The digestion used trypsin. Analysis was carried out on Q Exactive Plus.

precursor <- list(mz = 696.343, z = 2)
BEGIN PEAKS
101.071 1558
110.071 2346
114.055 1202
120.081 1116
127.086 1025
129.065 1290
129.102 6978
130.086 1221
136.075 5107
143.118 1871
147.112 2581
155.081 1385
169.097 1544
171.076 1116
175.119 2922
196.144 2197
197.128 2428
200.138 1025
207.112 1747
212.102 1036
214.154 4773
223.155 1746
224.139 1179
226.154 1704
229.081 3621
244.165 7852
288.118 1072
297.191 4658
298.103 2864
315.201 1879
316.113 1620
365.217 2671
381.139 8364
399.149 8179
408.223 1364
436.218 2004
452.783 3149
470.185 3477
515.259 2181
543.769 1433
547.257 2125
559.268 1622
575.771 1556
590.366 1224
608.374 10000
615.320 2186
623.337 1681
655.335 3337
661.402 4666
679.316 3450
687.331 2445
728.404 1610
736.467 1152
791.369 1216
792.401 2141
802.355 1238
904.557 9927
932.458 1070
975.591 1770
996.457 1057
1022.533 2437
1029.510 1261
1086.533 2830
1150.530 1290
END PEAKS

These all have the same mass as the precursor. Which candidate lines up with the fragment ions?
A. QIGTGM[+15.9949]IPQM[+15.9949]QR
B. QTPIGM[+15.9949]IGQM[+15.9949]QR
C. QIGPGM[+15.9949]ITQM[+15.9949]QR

Best fit: C

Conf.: very strong
Peak assignments: a1 = 101.071 | y1 = 175.119 | a2 = 214.154 | b2-H2O = 224.139 | b5-NH3 = 436.218 | y9-CH4SO++ = 515.259 | y10-CH4SO++ = 543.769 | y9++ = 547.257 | y10++ = 575.771 | y5-CH4SO = 615.320 | y5 = 679.316 | prec-H2O++ = 687.331 | y6-CH4SO = 728.404 | y6 = 792.401 | y8-CH4SO = 932.458 | y8 = 996.457 | y9-CH4SO = 1029.510 | y10-CH4SO = 1086.533 | y10 = 1150.530